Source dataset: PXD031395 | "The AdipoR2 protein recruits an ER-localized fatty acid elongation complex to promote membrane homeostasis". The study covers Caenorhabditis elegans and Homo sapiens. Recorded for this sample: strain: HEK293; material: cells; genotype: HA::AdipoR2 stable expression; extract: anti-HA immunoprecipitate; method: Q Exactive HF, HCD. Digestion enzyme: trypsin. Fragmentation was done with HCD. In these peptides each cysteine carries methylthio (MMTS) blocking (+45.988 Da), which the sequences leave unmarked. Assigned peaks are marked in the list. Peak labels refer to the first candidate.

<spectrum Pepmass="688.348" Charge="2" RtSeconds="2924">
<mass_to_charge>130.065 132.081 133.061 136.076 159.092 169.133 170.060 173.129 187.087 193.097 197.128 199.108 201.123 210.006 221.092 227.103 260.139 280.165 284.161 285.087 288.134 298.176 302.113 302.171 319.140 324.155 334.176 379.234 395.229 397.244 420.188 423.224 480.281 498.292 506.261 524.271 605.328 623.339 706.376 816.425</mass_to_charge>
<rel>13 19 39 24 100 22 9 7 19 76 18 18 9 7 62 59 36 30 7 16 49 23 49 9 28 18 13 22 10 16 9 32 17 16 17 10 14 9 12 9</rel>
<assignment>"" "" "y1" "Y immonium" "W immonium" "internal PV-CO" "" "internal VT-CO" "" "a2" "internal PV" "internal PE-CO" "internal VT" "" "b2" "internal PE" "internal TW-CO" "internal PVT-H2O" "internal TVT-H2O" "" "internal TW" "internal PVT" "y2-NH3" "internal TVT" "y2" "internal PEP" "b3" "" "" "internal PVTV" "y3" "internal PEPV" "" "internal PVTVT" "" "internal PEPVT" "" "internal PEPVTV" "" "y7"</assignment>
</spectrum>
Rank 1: GYLPEPVTVTWN
Match probability: 99%
Competing matches: none close
Modifications: none
Explained intensity: 82%
Bonds covered: 6 of 11
Observed mass: 1374.681 Da
Peptide ends: one end was not made by the enzyme